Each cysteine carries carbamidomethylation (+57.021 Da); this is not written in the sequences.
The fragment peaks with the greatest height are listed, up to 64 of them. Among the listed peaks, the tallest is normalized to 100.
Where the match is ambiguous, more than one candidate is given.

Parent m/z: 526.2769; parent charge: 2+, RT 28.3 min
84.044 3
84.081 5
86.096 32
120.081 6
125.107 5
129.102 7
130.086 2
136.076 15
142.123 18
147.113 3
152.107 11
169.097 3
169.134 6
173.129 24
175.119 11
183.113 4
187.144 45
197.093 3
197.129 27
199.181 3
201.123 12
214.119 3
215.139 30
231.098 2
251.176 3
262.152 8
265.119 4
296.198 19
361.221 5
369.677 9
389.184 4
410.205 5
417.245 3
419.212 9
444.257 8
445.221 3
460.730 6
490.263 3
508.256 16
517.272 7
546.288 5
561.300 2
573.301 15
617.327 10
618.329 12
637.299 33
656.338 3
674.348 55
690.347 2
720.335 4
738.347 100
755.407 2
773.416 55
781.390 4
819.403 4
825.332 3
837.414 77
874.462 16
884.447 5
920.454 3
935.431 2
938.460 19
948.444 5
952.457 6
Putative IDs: {"LTVTEM(+15.99)VSR": "99%"}
Modified residues: oxidation on M6
Calculated monoisotopic mass: 1050.5379 Da
Intensity explained: 80%
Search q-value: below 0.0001
Taxon: Pisum sativum
Observed mass: 1050.539 Da
Order taken from the database: none
Fragment assignments:
| m/z | ion |
|---|---|
| 84.044 | immonium E-H2O |
| 86.096 | immonium L/I |
| 173.129 | internal-TV-CO |
| 175.119 | y1+ |
| 183.113 | internal-TV-H2O |
| 187.144 | a2+ |
| 197.129 | b2-H2O+ |
| 201.123 | internal-TV |
| 215.139 | b2+ |
| 231.098 | internal-TE |
| 262.152 | y2+ |
| 296.198 | b3-H2O+ |
| 361.221 | y3+ |
| 369.677 | y6++ |
| 410.205 | y7-H2O++ |
| 419.212 | y7++ |
| 444.257 | y4-CH4SO+ |
| 460.730 | y8-H2O++ |
| 508.256 | y4+ |
| 517.272 | precursor-H2O++ |
| 573.301 | y5-CH4SO+ |
| 637.299 | y5+ |
| 674.348 | y6-CH4SO+ |
| 720.335 | y6-H2O+ |
| 738.347 | y6+ |
| 773.416 | y7-CH4SO+ |
| 819.403 | y7-H2O+ |
| 837.414 | y7+ |
| 874.462 | y8-CH4SO+ |
| 920.454 | y8-H2O+ |
| 938.460 | y8+ |

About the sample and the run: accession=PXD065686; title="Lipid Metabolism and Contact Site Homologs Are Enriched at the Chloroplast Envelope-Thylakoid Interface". Species sampled: Lathyrus oleraceus. Pea chloroplasts were lysed, and membranes were separated on discontinuous then continuous sucrose gradients. Fractions were TCA-precipitated, gel-loaded and digested in-gel with trypsin. Peptides were run by nano-LC-MS/MS on a CSH C18 column with an Orbitrap Eclipse and searched with Mascot. For digestion, trypsin was used. The instrument was Orbitrap Eclipse.